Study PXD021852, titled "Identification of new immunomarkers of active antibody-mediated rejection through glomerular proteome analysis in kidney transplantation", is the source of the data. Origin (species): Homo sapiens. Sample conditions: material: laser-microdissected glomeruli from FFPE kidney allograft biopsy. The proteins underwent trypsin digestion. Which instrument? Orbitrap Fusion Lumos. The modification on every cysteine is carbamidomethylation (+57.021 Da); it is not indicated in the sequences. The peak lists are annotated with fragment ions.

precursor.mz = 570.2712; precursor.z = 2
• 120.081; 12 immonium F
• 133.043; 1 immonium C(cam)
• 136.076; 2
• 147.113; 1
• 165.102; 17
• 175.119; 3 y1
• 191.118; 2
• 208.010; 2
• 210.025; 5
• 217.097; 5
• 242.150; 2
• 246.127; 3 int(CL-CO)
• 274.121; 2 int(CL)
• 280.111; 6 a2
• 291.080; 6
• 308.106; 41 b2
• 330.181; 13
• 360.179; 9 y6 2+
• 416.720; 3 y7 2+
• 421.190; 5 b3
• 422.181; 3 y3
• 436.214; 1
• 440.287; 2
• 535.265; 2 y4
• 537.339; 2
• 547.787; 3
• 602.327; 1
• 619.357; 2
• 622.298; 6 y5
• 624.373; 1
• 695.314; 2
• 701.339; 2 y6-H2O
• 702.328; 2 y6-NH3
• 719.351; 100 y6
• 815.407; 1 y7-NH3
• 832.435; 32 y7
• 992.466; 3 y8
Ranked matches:
- FCLPSLSCR [confident]
Modifications: only the fixed ones | Molecular formula: C48H78N14O14S2 | Monoisotopic mass: 1138.5263 Da | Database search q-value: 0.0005